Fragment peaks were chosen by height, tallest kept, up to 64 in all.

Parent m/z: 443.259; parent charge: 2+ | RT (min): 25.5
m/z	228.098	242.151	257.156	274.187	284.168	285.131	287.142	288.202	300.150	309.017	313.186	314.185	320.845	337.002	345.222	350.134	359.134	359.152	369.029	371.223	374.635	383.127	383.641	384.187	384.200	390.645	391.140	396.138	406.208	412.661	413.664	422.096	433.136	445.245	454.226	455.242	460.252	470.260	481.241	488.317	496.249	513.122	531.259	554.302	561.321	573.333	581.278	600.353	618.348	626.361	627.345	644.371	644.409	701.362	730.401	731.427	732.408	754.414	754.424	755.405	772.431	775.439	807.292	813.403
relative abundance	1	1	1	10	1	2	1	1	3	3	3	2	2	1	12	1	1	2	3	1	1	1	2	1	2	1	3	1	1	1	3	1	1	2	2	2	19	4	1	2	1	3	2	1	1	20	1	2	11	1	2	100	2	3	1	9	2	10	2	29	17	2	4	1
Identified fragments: 274.187 = y2 +VR | 345.222 = y3 +A | 460.252 = y4 +D | 573.333 = y5 +L | 644.371 = y6 +A | 772.431 = y7 +Q | 242.151 = b2 +LQ | 313.186 = b3 +A | 257.156 = y2-NH3 | 626.361 = y6-H2O | 627.345 = y6-NH3 | 754.424 = y7-H2O | 755.405 = y7-NH3
Best hit: LQALDAVR
Confidence: confident
Other possibilities: none close
Theoretical neutral mass: 884.5080 Da; Bonds covered: 6 of 7; From protein: Phenylalanine--tRNA ligase alpha subunit (pheS, B8H307); Protein positions: 21-28; Peptide ends: one end was not made by the enzyme; Order not shown by the fragments: V7-R8

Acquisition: organism=Caulobacter vibrioides NA1000. Conditions of this sample: strain: NA1000; medium: PYE. Proteins were digested with trypsin. Measured on timsTOF Pro.